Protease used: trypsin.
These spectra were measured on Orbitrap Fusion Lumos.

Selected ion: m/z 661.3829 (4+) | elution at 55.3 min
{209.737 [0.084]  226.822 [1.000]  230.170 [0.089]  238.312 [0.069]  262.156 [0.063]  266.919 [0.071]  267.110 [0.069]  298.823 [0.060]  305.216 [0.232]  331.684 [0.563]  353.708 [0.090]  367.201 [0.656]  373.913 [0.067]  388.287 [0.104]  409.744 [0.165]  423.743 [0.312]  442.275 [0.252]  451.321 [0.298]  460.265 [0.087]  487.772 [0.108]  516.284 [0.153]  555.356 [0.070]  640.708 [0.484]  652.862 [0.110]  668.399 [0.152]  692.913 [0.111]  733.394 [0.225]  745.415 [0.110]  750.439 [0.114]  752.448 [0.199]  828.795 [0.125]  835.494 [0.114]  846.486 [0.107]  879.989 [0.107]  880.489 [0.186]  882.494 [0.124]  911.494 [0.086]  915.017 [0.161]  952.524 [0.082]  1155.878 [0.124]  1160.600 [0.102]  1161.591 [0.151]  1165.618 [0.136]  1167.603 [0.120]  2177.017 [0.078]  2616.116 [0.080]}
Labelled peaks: 305.216 -> intact tag | 331.684 -> b3 2+ | 367.201 -> b4 2+ | 423.743 -> b5 2+ | 442.275 -> b1 | 451.321 -> y1 | 487.772 -> b6 2+ | 516.284 -> b7 2+ | 692.913 -> y7 2+ | 733.394 -> b4 | 752.448 -> y4 | 846.486 -> b5 | 952.524 -> y6
Assignment: [TMTpro]-HYGALQGLNK[TMTpro]AETAEK[TMTpro] - very strong
Modifications: a TMTpro tag on the N-terminus, a TMTpro tag on K10 and a TMTpro tag on K16 | Elemental formula: C99[13C]21H195N25[15N]6O34 | Calculated monoisotopic mass: 2641.5009 Da | Matched intensity: 41% | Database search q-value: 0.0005 | Residues whose order the peaks leave open: Y2-G3, L8-N9, A11-E12, T13-E15